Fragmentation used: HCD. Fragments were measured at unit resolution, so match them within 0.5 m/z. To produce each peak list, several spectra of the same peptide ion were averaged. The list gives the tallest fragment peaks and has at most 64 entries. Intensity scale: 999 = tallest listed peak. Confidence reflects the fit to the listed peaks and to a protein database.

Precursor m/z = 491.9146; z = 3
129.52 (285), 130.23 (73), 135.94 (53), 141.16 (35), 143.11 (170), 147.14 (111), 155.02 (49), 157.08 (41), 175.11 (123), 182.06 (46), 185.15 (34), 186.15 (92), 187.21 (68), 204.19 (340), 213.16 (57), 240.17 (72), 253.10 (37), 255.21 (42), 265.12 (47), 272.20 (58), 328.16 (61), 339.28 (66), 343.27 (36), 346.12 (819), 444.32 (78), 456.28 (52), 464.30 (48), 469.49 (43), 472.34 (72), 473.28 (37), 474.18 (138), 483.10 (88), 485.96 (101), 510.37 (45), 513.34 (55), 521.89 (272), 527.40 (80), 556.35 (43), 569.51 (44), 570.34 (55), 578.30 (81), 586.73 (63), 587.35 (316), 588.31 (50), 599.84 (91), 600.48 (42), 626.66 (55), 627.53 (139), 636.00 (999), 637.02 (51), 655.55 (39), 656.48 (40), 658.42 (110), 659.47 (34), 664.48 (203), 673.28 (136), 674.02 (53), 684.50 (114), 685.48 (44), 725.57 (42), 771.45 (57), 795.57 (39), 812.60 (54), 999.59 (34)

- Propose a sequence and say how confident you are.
  RDAEDAIRDLDGK (99%)

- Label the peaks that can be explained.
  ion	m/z
y1	147.14
y2	204.19
b2	272.20
b3	343.27
b4	472.34
b5	587.35
b6	658.42
b7	771.45
b8 2+	464.30
b9 2+	521.89
b10 2+	578.30
b11 2+	636.00
b12 2+	664.48
y2-H2O	186.15
b2-NH3	255.21
b5-NH3	570.34
precursor-H2O 3+	485.96
b5 13C	588.31

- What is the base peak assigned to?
  For m/z 636.00, the assignment is b11 2+: the first 11 residues (RDAEDAIRDLD), charge 2+.

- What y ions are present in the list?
  y1 and y2.

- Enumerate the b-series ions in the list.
  b2, b3, b4, b5, b6, b7, b8, b9, b10, b11 and b12.

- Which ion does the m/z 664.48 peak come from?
  m/z 664.48 is due to b12 2+, that is, the first 12 residues (RDAEDAIRDLDG), charge 2+.